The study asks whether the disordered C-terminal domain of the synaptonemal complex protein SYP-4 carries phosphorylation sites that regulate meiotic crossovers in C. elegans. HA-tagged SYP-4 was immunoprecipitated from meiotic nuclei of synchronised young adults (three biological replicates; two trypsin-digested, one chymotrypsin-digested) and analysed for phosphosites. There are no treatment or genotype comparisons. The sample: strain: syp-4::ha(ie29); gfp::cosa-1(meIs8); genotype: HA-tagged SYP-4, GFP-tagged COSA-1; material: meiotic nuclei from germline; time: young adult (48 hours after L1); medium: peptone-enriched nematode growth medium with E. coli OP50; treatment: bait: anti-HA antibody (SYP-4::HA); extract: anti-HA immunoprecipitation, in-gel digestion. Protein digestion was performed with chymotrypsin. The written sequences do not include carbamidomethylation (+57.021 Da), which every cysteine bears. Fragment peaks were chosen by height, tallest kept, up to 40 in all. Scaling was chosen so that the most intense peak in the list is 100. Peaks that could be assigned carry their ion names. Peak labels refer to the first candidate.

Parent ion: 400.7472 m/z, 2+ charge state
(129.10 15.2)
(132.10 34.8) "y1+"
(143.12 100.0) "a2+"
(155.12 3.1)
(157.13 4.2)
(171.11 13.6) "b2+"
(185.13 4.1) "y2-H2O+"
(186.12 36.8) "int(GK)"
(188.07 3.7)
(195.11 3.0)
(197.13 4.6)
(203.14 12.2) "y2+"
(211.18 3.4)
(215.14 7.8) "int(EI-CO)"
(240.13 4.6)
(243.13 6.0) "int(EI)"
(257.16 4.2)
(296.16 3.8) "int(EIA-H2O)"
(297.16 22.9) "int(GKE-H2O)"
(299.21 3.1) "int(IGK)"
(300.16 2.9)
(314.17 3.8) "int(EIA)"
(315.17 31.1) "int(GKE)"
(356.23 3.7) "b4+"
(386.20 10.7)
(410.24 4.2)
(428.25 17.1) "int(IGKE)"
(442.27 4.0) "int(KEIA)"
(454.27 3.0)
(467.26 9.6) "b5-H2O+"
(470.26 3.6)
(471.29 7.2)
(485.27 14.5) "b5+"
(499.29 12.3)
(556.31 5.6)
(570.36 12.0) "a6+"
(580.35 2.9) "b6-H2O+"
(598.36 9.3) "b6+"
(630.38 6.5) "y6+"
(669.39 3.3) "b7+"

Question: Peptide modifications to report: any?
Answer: No, none to report.

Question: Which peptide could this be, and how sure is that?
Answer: GIGKEIAL (confidence 85%); IGKEGALL (confidence 15%)
The fragments do not clearly separate these candidates.

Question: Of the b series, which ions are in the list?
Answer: b2, b4, b5, b6 and b7.

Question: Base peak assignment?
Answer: The m/z 143.12 peak is a2+, meaning the first 2 residues (GI), charge 1+, minus CO.

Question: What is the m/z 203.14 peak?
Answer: m/z 203.14 is labelled y2+, which refers to the last 2 residues (AL), charge 1+.